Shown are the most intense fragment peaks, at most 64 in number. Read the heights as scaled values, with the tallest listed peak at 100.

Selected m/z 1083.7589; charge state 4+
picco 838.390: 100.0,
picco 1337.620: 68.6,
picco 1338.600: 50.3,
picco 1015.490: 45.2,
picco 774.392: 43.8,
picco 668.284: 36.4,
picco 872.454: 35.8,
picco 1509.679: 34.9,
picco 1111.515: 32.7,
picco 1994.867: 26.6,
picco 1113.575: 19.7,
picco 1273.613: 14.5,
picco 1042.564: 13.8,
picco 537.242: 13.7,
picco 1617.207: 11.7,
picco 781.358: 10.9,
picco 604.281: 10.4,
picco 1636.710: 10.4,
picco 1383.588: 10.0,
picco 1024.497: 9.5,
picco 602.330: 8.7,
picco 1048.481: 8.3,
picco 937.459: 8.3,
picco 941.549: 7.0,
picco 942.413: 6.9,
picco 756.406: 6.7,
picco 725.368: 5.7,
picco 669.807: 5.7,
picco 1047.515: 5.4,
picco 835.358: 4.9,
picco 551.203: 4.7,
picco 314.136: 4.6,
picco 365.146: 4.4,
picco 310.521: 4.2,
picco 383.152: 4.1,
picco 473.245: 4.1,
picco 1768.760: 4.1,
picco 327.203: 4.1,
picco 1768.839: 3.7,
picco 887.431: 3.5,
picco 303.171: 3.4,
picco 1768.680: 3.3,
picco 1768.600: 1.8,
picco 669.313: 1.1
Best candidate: NGDYTPTRYDAQTDAVNIIFQNVVQGNPESSVGLMSM[Oxidation]AGR (90%)
Molecular formula: C183H287N53O65S2 | Monoisotopic mass: 4331.0223 Da | Precursor error: -3.6 ppm | Share of listed intensity explained: 52% | Species: Sordaria macrospora | Residues the ladder does not order: N1-T5, P6-A15, N17-V24, Q25-N27, P28-E29, S36-R40
What each peak is: 314.136 internal-PES | 327.203 internal-VNI | 473.245 y5-CH4SO+ | 537.242 y5+ | 551.203 b5+ | 668.284 y6+ | 669.313 y13++ | 774.392 y8-CH4SO+ | 781.358 y7+ | 835.358 b15++ | 838.390 y8+ | 937.459 y9+ | 1024.497 y10+ | 1111.515 y11+ | 1273.613 y24-H2O++ | 1337.620 y13+ | 1636.710 y16+ | 1768.760 b16+

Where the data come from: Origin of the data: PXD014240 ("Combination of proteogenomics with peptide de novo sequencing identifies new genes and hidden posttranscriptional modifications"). Sample: Sordaria macrospora. The sample: strain: R19027 (wild type); genotype: wild type; genome: PRJNA391581; material: mycelium; time: 7 days; medium: BMM liquid medium; method: trypsin digestion, pH 8. Peptides were produced with trypsin as the protease.